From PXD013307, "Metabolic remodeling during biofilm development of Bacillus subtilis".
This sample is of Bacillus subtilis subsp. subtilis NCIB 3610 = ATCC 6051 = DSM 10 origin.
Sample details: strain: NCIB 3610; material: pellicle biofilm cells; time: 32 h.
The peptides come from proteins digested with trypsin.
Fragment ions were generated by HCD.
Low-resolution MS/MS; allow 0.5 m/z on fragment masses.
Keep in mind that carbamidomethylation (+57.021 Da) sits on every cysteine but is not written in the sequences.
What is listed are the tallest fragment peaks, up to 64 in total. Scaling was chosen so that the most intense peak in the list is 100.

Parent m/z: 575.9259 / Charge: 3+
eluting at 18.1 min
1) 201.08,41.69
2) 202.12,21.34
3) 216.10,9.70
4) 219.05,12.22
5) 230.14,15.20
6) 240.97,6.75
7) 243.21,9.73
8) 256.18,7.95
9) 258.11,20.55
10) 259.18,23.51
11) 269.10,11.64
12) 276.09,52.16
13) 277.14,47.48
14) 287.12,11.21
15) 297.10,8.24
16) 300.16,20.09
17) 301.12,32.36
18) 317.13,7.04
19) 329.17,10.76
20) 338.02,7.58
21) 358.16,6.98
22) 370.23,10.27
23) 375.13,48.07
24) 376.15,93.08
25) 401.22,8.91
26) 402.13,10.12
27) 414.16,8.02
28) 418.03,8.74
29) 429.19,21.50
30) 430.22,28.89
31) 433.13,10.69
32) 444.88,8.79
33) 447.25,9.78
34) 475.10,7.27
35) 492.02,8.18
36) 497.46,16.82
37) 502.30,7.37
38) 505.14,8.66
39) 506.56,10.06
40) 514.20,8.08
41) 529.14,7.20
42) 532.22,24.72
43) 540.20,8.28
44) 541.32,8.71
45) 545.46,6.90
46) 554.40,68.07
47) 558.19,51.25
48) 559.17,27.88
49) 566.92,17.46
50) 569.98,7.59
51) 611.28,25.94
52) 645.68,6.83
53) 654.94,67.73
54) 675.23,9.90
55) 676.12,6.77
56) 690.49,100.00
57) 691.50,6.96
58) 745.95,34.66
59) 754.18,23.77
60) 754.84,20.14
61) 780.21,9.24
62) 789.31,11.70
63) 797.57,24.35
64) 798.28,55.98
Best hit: MSQASNPYGDGEASRR [0.90]
Molecular formula: C68H108N24O27S
Calculated monoisotopic mass: 1724.7536 Da
Bonds covered: 6 of 15
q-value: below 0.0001
Measured neutral mass: 1724.756 Da
Fragment ions: 675.23 is y(6); 554.40 is y(10) 2+; 611.28 is y(11) 2+; 690.49 is y(13) 2+; 798.28 is y(15) 2+; 219.05 is b(2); 505.14 is b(5); 201.08 is b(2)-H2O; 329.17 is b(3)-H2O; 401.22 is y(3)-NH3 or b(4)-NH3; 418.03 is b(4) or y(3); 654.94 is y(12) 2+ or b(13) 2+; 569.98 is p-H2O 3+